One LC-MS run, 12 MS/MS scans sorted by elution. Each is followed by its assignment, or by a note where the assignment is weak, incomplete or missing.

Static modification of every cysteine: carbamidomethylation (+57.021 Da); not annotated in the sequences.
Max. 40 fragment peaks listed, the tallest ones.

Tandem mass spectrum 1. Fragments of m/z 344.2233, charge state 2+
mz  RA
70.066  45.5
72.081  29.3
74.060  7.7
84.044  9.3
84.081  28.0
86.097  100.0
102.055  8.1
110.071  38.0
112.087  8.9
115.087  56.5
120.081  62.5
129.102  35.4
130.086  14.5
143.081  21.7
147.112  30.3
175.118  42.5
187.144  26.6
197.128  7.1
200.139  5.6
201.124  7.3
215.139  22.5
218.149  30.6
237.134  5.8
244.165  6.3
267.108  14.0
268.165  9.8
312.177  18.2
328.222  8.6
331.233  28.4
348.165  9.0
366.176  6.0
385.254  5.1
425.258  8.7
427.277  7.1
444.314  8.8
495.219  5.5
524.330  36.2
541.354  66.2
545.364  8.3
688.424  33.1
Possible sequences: {"AATILAK": "tentative", "AATIIAK": "tentative"}
Labelled peaks under the best match:
y1 +K: 147.112
y2 +A: 218.149
y3 +L: 331.233
y4 +I: 444.314
y5 +T: 545.364
b2 +AA: 143.081
y1-H2O: 129.102
y1-NH3: 130.086
y2-H2O: 200.139
y2-NH3: 201.124
a2: 115.087
internal TIL: 328.222
immonium T: 74.060
immonium K-NH3: 84.081
immonium L/I: 86.097

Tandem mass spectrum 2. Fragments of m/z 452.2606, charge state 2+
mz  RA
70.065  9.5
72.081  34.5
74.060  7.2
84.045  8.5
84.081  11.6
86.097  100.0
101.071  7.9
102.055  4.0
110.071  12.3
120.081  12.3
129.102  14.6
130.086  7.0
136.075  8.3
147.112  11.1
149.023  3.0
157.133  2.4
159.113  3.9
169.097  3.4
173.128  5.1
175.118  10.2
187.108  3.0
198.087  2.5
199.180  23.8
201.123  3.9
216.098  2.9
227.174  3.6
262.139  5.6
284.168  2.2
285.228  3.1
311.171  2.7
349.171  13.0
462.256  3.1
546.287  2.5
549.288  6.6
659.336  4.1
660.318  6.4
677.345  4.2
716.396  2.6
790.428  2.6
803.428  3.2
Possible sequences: {"LLQSISDK": "firm"}
Calculated mass: 902.5073 Da; Error: -0.7 ppm; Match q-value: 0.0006; Protein match: Putative methionyl-tRNA synthetase (G4V705); Residues: 4-11; Order not shown by the fragments: none
Labelled peaks:
y1 +K: 147.112
y2 +D: 262.139
y3 +S: 349.171
y4 +I: 462.256
y5 +S: 549.288
y6 +Q: 677.345
y7 +L: 790.428
b2 +LL: 227.174
y1-H2O: 129.102
y1-NH3: 130.086
y6-H2O: 659.336
y6-NH3: 660.318
a2: 199.180
internal SI-CO: 173.128
internal QS-H2O: 198.087
internal SI: 201.123
internal QS: 216.098
immonium Q-NH3: 84.045
immonium K-NH3: 84.081
immonium L/I: 86.097
immonium Q: 101.071

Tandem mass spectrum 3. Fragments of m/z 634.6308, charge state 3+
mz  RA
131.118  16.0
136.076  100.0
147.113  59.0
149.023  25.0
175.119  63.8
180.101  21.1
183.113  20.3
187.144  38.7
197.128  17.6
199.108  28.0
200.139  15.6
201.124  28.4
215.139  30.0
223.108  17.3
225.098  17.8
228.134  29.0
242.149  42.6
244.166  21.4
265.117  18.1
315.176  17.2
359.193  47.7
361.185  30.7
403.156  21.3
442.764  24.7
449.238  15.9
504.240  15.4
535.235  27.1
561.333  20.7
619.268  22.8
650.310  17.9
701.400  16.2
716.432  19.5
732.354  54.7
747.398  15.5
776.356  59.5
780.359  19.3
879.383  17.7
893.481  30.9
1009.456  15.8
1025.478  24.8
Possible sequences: {"HSNVASTTINTNDDDVAK": "tentative"}
Labelled peaks:
y1 +K: 147.113
y7: 776.356
b2 +HS: 225.098
y2-H2O: 200.139
y2-NH3: 201.124
b8-H2O: 780.359
b10-H2O(2+): 504.240

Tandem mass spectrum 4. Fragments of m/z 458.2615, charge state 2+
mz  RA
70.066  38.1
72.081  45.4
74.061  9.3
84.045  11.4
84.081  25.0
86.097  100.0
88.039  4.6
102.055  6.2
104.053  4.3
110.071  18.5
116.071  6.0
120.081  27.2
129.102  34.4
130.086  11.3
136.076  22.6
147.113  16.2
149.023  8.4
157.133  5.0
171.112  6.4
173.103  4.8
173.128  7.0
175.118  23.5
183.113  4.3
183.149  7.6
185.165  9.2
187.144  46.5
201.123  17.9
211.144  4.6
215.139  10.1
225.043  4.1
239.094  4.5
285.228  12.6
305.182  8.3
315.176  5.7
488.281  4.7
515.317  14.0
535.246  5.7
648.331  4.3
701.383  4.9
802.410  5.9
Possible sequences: {"TIADPIGTK": "firm"}
Calculated mass: 914.5073 Da; Error: +1.3 ppm; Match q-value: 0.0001; Protein match: Choline transporter-like protein (A0A5K4F551); Residues: 390-398; Order not shown by the fragments: T1-I2, A3-D4, P5-I6, G7-T8
Labelled peaks:
y1 +K: 147.113
y3 +GT: 305.182
y5 +PI: 515.317
y7 +AD: 701.383
b2 +TI: 215.139
y1-H2O: 129.102
y1-NH3: 130.086
y4-NH3(2+): 201.123
a1: 74.061
a2: 187.144
internal IG: 171.112
internal PI-CO: 183.149
internal PI: 211.144
immonium P: 70.066
immonium K-NH3: 84.081
immonium L/I: 86.097
immonium D: 88.039

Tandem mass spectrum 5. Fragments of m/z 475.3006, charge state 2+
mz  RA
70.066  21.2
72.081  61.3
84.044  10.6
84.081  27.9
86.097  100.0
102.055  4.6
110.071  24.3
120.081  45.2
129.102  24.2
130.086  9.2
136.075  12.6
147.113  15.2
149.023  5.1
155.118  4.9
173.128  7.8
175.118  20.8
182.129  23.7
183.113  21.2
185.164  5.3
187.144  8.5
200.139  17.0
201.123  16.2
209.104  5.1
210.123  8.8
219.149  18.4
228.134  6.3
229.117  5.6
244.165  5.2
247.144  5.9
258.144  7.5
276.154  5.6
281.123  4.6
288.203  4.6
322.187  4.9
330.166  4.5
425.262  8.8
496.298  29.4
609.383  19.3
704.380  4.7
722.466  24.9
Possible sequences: {"QVLIAHLR": "firm"}
Calculated mass: 948.5869 Da; Error: -0.2 ppm; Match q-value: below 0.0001; Order not shown by the fragments: Q1-V2
Labelled peaks:
y1 +R: 175.118
y2 +L: 288.203
y3 +H: 425.262
y4 +A: 496.298
y5 +I: 609.383
y6 +L: 722.466
b2 +QV: 228.134
b2-H2O: 210.123
a2: 200.139
internal AH: 209.104
internal IAH: 322.187
immonium V: 72.081
immonium Q-NH3: 84.044
immonium L/I: 86.097
immonium H: 110.071

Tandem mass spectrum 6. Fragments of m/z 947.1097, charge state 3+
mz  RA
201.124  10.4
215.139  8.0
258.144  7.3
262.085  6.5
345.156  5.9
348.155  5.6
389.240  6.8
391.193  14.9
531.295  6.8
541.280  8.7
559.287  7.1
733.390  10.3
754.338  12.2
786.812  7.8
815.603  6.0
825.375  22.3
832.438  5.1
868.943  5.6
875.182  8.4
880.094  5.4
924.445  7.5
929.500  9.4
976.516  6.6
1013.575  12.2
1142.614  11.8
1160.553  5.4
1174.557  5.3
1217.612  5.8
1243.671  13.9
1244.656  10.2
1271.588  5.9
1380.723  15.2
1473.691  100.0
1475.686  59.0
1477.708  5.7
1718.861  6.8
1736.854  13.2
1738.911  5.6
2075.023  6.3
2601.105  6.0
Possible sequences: {"TCSSDTISNHPCVHTEGSVITINGPR": "good"}
Calculated mass: 2838.3025 Da; Error: +1.7 ppm; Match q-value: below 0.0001; Order not shown by the fragments: T1-C2, S3-I7, S8-H10, P11-V13, G17-R26
Labelled peaks:
y10: 1013.575
y11 +E: 1142.614
y12 +T: 1243.671
y13 +H: 1380.723
y16 +PCV: 1736.854
y16(2+): 868.943
y19 +SNH: 2075.023
b2 +TC: 262.085
y16-H2O: 1718.861

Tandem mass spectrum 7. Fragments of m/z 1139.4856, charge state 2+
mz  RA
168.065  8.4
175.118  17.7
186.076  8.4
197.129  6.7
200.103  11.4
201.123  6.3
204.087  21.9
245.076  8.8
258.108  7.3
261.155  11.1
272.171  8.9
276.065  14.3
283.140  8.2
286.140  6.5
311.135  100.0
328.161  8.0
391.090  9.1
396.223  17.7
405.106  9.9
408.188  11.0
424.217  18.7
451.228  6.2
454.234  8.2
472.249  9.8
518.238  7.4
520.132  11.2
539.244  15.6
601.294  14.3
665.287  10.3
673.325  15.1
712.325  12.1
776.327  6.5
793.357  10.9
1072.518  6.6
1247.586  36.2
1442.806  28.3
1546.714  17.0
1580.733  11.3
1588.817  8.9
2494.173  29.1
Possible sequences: {"[-17.0265]-QAQIDCDEAQETLQEQM[+15.9949]NK": "good"}
Calculated mass: 2276.9525 Da; Error: +1.8 ppm; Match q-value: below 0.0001; Order not shown by the fragments: Q1-Q3, C6-L13, E15-Q16, N18-K19
Labelled peaks:
y2 +NK: 261.155
y3 +M[+15.9949]: 408.188
y5 +EQ: 665.287
y6 +Q: 793.357
b3 +[-17.0265]-QAQ: 311.135
b4 +I: 424.217
b5 +D: 539.244
y4-CH4SO: 472.249
y4-H2O: 518.238
y5-CH4SO: 601.294
y6-NH3: 776.327
y9-CH4SO: 1072.518
a3: 283.140
a4: 396.223
internal DCD: 391.090
internal CDE: 405.106
internal DCDE: 520.132

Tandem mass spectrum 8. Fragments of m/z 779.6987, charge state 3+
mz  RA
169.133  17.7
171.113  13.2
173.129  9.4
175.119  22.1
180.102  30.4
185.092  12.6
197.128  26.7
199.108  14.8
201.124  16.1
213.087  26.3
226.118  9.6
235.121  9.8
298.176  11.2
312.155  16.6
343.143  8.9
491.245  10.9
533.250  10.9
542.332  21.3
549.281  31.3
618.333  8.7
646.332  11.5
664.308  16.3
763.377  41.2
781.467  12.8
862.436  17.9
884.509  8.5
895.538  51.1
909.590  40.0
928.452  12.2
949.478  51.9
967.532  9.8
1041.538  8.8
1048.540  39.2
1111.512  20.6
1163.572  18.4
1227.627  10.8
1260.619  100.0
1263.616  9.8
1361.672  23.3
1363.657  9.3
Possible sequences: {"LM[+15.9949]EAIEDYESVLNHDTGVSAK": "tentative"}
Labelled peaks:
y9: 928.452
y10 +L: 1041.538
y12 +SV: 1227.627
y2-NH3: 201.124
Likely interfering peptide: VPTPDVSVVDLTCR, 2+, precursor 779.40. Ions: y1 175.119, b2 197.128, b3 298.176, y4 549.281, y5 664.308, y6 763.377, y8 949.478, y9 1048.540, y10 1163.572, y11 1260.619, y12 1361.672

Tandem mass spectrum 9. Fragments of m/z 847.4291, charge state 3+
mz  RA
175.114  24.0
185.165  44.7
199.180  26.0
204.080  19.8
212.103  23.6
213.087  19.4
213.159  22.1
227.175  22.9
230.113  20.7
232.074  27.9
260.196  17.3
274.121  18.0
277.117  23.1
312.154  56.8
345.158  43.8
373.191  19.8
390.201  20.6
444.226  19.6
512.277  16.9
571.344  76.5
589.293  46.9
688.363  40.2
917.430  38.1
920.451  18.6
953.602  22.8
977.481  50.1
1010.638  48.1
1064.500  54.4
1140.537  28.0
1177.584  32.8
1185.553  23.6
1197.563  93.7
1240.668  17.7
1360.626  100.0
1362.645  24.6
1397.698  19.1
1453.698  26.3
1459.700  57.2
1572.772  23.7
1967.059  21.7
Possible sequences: {"AASLNPVDSLLVYGYGSSSFHSLR": "good"}
Calculated mass: 2539.2707 Da; Error: -2.1 ppm; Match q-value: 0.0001; Protein match: Zinc binding dehydrogenase, putative (G4LZ82); Residues: 52-75; Order not shown by the fragments: A1-S3, L4-L10, S17-R24
Labelled peaks:
y8: 920.451
y9 +G: 977.481
y10 +Y: 1140.537
y11 +G: 1197.563
y12 +Y: 1360.626
y13 +V: 1459.700
y14 +L: 1572.772
b3 +AAS: 230.113
b3-H2O: 212.103
internal PVD: 312.154

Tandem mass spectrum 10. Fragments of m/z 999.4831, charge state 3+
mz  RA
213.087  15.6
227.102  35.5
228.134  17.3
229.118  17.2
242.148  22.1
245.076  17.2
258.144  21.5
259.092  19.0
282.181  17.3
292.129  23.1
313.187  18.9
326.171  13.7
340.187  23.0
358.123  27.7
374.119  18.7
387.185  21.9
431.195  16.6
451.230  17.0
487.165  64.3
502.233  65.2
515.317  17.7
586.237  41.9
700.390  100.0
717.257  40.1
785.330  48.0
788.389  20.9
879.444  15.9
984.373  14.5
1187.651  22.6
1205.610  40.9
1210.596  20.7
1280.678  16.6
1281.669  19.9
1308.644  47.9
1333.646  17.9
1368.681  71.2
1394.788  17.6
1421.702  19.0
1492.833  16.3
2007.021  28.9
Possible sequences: {"WDGYQPELPAIMLNSHMDVVPVVEEK": "tentative"}
Labelled peaks:
y6: 700.390
y11: 1281.669
y12 +S: 1368.681
y2-H2O: 258.144
y3-H2O: 387.185
internal LPA: 282.181
internal PEL: 340.187

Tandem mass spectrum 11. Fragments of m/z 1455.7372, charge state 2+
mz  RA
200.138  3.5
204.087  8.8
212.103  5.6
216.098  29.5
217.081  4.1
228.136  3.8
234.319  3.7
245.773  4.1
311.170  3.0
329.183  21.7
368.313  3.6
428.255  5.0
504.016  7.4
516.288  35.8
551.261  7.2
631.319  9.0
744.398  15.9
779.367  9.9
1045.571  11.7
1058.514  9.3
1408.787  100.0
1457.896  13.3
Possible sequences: {"SQLVIGYYSNFDDPNLIQVLDVNQR": "good"}
Calculated mass: 2909.4559 Da; Error: +1.3 ppm; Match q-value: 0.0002; Order not shown by the fragments: S1-Q2, I5-D13, P14-V19, V22-R25
Labelled peaks:
y4: 516.288
y5 +D: 631.319
y6 +L: 744.398
y12: 1408.787
b2 +SQ: 216.098
b3 +L: 329.183
b4 +V: 428.255
b3-H2O: 311.170
internal NL-CO: 200.138
internal PN: 212.103
internal NL: 228.136

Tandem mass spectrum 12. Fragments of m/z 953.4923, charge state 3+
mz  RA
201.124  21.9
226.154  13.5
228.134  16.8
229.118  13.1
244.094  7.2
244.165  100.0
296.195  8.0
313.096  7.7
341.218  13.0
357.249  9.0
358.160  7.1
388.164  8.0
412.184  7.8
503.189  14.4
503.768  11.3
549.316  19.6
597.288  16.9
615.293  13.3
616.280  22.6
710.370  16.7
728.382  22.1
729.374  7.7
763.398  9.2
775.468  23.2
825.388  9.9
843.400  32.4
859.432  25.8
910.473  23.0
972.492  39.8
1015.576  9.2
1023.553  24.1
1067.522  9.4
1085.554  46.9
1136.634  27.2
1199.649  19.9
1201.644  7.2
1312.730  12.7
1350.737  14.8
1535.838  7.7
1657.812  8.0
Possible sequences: {"EVEKELDEICTSILNLLDNCLLPK": "good"}
Calculated mass: 2857.4453 Da; Error: +3.4 ppm; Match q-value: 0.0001; Protein match: 14-3-3 epsilon 2 (Q95W36); Residues: 89-112; Order not shown by the fragments: K4-E5, E8-I13, N15-L17, D18-L21, P23-K24
Labelled peaks:
y2 +PK: 244.165
y3 +L: 357.249
y7: 859.432
y10 +NLL: 1199.649
y11 +L: 1312.730
y23(3+): 910.473
b2 +EV: 229.118
b3 +E: 358.160
b5 +KE: 615.293
b6 +L: 728.382
b7 +D: 843.400
y2-H2O: 226.154
b5-H2O: 597.288
b6-H2O: 710.370
b7-H2O: 825.388
b9-H2O: 1067.522
a2: 201.124
internal LN: 228.134
internal ILN: 341.218
internal NCL: 388.164
internal LDNC: 503.189

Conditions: Species: Schistosoma mansoni. Experimental condition: material: male head; time: adult, 45 days after mouse infection; sex: male. Cleavage enzyme: trypsin.